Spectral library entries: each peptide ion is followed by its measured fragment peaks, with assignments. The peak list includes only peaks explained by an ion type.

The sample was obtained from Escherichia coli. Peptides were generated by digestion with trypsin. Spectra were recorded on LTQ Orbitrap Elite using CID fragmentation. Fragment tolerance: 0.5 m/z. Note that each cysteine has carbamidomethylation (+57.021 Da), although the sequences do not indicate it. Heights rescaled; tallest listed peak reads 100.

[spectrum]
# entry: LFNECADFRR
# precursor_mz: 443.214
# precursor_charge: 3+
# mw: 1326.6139
m/z|Rel. Int.|ion
233.0|67|a(2)
239.6|10|y(3)²⁺
261.0|29|b(2)
375.0|3|b(3)
412.7|3|y(6)²⁺
477.1|7|y(7)²⁺
534.3|100|y(8)²⁺
607.9|26|y(9)²⁺
850.3|2|b(7)
851.4|1|b(7)+i
Certainty: 99%